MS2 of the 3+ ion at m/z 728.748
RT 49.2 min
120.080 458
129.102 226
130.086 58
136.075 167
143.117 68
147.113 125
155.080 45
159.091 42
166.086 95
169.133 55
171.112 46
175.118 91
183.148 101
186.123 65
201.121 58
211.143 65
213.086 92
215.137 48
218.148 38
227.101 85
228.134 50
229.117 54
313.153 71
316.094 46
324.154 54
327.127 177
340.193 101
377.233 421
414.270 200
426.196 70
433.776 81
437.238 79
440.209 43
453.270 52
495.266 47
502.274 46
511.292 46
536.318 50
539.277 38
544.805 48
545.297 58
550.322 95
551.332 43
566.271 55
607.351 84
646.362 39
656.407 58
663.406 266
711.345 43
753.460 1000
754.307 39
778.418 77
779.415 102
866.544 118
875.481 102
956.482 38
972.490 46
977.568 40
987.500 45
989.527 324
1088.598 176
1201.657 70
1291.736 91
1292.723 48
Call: ETPPELILPDNVLPGGKPVAK
Conf.: very likely
Molecular formula: C100H166N24O30 | Monoisotopic mass: 2183.2202 Da | Explained intensity: 53% | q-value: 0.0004 | From protein: Gamma carbonic anhydrase 2, mitochondrial (GAMMACA2, Q9C6B3) | Location: 251-271 | Taxon: Arabidopsis thaliana | Precursor neutral mass: 2183.222 Da
Annotation: y1 +K (147.113); y2 +A (218.148); y4 +PV (414.270); y7 +GGK (656.407); y8 +P (753.460); y8²⁺ (377.233); y9 +L (866.544); y9²⁺ (433.776); y13 (1291.736); y19²⁺ (977.568); y1-H2O (129.102); y1-NH3 (130.086); y2-NH3 (201.121); b2-H2O (213.086); b8-H2O (875.481); internal-PPE (324.154); internal-PDN (327.127); internal-PDNV (426.196); internal-PPEL (437.238); internal-LPDN (440.209); internal-PELI (453.270); internal-PGGKPV (536.318); internal-PDNVL (539.277); internal-PPELI (550.322); internal-PPELIL (663.406)

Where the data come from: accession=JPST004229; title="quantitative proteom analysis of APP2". The sample material stems from Arabidopsis thaliana. Protease used: trypsin. Measured on Orbitrap Exploris 480 (HCD).